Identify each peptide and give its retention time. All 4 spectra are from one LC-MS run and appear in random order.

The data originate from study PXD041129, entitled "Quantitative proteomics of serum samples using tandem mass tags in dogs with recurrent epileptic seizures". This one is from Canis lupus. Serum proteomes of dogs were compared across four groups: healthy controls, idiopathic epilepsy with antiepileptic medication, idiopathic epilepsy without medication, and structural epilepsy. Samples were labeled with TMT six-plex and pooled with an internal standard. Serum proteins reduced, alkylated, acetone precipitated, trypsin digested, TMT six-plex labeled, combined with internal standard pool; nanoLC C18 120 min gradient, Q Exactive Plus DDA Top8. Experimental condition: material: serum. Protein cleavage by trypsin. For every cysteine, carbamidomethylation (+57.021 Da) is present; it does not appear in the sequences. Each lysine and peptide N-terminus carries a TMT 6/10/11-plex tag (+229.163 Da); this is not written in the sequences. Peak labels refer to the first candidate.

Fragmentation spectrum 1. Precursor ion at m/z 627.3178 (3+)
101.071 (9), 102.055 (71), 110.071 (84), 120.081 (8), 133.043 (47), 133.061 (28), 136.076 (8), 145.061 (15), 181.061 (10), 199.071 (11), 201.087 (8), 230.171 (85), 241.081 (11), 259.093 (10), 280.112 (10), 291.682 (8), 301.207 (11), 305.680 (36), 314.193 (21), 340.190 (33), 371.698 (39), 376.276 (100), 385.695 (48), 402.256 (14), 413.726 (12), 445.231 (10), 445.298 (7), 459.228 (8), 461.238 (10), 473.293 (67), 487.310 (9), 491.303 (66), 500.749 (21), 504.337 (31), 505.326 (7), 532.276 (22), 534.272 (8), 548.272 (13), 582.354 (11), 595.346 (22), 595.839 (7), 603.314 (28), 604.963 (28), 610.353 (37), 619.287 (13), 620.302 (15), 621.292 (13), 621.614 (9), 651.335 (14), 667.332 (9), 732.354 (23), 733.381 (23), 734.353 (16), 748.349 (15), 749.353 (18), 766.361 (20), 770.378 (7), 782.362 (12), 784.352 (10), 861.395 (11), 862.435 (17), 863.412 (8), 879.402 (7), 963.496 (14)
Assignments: 376.276 (y1 +K), 504.337 (y2 +Q), 963.496 (y6), 402.256 (b2 +TA), 473.293 (b3 +A), 610.353 (b4 +H), 305.680 (b4 2+), 770.378 (b5 +C), 385.695 (b5 2+), 459.228 (b6 2+ +F), 487.310 (y2-NH3), 766.361 (y11-H2O 2+), 500.749 (b7-H2O 2+), 445.298 (a3), 582.354 (a4), 101.071 (imm. Q), 102.055 (imm. E), 110.071 (imm. H), 120.081 (imm. F), 133.043 (imm. C(cam)), 230.171 (whole tag)
Top hit: TAAHCFTENDQK
Confidence in the match: near certain, 99%
Alternatives: none
tR = 44.8 min

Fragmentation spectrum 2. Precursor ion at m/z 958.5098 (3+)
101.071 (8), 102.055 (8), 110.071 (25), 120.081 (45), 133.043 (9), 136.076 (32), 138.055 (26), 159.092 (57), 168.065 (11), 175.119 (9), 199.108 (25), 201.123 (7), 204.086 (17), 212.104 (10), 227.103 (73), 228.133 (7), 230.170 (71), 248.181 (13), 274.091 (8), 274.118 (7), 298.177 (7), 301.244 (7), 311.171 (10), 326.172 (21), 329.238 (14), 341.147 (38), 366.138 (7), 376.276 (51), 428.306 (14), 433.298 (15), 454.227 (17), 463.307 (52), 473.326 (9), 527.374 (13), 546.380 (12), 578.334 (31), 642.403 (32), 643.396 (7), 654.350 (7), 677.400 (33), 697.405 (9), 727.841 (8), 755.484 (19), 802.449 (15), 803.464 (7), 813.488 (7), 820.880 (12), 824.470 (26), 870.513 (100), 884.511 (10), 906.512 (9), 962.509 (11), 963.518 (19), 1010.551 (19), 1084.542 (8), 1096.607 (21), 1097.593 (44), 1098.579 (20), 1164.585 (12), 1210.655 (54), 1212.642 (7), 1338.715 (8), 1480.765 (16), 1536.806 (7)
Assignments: 376.276 (y1 +K), 463.307 (y2 +S), 578.334 (y3 +D), 677.400 (y4 +V), 824.470 (y5 +F), 1010.551 (y6 +W), 1338.715 (y9 +QIS), 329.238 (b1 +V), 428.306 (b2 +V), 527.374 (b3 +V), 642.403 (b4 +D), 755.484 (b5 +L), 870.513 (b6 +D), 1096.607 (b8 +PE), 1210.655 (b9 +N), 301.244 (a1), 199.108 (internal PE-CO), 201.123 (internal IS), 212.104 (internal NP), 227.103 (internal PE), 228.133 (internal VQ), 274.118 (internal SW), 326.172 (internal LDP), 341.147 (internal PEN), 454.227 (internal PEVQ), 101.071 (imm. Q), 102.055 (imm. E), 120.081 (imm. F), 159.092 (imm. W), 230.170 (whole tag)
Top hit: VVVDLDPENPEVQISWFVDSK
Confidence in the match: very likely, 90%
Alternatives: none
tR = 107.2 min

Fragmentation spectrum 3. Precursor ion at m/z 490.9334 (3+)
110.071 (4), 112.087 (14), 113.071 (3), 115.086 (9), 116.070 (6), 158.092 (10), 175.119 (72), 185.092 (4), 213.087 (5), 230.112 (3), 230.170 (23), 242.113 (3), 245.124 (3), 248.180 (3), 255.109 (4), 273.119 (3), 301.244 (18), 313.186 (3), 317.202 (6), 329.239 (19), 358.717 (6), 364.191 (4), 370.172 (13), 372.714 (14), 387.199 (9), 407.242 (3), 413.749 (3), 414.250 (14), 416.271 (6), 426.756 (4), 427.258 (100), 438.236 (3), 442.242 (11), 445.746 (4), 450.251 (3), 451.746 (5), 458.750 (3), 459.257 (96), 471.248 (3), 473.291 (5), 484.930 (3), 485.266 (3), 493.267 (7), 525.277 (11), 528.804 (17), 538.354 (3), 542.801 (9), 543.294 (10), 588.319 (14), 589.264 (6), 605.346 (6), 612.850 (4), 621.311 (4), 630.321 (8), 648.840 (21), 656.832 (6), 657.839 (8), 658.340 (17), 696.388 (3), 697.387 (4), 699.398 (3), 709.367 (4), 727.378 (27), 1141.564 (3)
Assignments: 175.119 (y1 +R), 387.199 (y3 +PD), 630.321 (y6 +SGV), 727.378 (y7 +P), 364.191 (y7 2+), 442.242 (y8 2+ +R), 317.202 (b1 +S), 416.271 (b2 +V), 473.291 (b3 +G), 588.319 (b4 +D), 372.714 (b5 2+ +R), 493.267 (b8 2+ +PSG), 542.801 (b9 2+ +V), 648.840 (b11 2+ +PD), 158.092 (y1-NH3), 273.119 (y2-NH3), 370.172 (y3-NH3), 525.277 (y5-H2O), 709.367 (y7-H2O), 484.930 (precursor-H2O 3+), 242.113 (internal PSG), 438.236 (internal PSGVP), 112.087 (imm. R-NH3), 230.170 (whole tag), 485.266 (precursor-H2O 3+ M+1)
Top hit: SVGDRPSGVPDR
Confidence in the match: near certain, 99%
Alternatives: none
tR = 40.3 min

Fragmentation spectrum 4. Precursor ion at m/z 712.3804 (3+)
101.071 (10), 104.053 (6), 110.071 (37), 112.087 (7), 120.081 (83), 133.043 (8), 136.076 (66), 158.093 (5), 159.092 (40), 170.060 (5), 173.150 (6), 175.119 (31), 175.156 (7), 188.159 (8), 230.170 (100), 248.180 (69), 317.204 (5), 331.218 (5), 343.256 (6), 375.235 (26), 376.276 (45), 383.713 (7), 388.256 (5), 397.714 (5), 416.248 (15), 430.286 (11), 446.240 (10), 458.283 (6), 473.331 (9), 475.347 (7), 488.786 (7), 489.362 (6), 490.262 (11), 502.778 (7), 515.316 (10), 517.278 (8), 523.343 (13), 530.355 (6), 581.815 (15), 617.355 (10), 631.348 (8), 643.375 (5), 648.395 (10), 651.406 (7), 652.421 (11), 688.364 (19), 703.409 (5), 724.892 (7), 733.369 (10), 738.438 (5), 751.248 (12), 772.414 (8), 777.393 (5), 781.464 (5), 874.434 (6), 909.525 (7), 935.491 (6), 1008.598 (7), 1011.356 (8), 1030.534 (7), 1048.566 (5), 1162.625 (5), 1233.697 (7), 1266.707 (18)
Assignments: 175.119 (y1 +R), 375.235 (y3 +TV), 490.262 (y4 +N[Deamidated]), 688.364 (y6 +PT), 874.434 (y7 +W), 1030.534 (y9 +GV), 397.714 (b4 2+), 446.240 (b5 2+ +P), 502.778 (b6 2+ +L), 1162.625 (b8 +TG), 581.815 (b8 2+), 631.348 (b9 2+ +V), 158.093 (y1-NH3), 617.355 (b3-NH3), 777.393 (b4-NH3), 112.087 (imm. R-NH3), 120.081 (imm. F), 133.043 (imm. C(cam)), 159.092 (imm. W), 230.170 (whole tag)
Top hit: RFTCPLTGVWPTN[Deamidated]TVR
Confidence in the match: near certain, 99%
Alternatives: none
tR = 76.6 min